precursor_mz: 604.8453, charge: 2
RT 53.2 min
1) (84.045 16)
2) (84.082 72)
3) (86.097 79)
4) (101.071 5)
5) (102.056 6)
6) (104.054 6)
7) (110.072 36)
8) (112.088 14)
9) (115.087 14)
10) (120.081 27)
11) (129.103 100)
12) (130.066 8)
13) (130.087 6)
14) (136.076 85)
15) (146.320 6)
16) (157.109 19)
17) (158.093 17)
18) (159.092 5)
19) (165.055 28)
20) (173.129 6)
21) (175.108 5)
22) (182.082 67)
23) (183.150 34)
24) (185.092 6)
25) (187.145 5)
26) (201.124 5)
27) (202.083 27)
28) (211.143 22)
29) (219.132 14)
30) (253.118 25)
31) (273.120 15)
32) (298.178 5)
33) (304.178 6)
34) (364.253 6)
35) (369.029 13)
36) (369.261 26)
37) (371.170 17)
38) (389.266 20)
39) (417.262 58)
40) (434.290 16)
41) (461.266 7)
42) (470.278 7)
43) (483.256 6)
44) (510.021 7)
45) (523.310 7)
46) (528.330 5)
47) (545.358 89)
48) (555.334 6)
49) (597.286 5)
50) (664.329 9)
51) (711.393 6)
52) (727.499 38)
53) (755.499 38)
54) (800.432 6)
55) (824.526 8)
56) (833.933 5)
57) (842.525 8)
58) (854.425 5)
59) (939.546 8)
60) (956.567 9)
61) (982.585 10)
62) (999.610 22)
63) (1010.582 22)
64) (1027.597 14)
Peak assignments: 182.082 -> y1 | 253.118 -> y2 | 664.329 -> y6 | 304.178 -> b2 | 417.262 -> b3 | 545.358 -> b4 | 755.499 -> b6 | 842.525 -> b7 | 956.567 -> b8 | 1027.597 -> b9 | 528.330 -> b4-NH3 | 824.526 -> b7-H2O | 939.546 -> b8-NH3 | 470.278 -> b8-NH3++ | 1010.582 -> b9-NH3 | 389.266 -> a3 | 727.499 -> a6 | 999.610 -> a9 | 173.129 -> LS-CO internal | 183.150 -> PL-CO internal | 201.124 -> LS internal | 202.083 -> SN internal | 211.143 -> PL internal | 273.120 -> SNA internal | 298.178 -> PLS internal | 483.256 -> PLSNA internal | 84.082 -> imm K-NH3 | 86.097 -> imm L/I | 112.088 -> imm R-NH3 | 120.081 -> imm F | 136.076 -> imm Y
Match: RFIKPLSNAY
Confidence: very strong, 99%
Modified residues: none
Formula: C57H89N15O14
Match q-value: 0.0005
Source protein: COP9 signalosome complex subunit 3 (COPS3, Q9UNS2)
Residues: 251-260
Taxon: Homo sapiens
Residues the ladder does not order: R1-F2, P5-L6

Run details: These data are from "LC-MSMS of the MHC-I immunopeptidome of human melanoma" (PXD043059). Sample origin: Homo sapiens. The sample: extract: MHC class I immunoprecipitated peptides. Digestion: none; peptides measured without protease treatment. The mass spectrometer used for acquisition was orbitrap.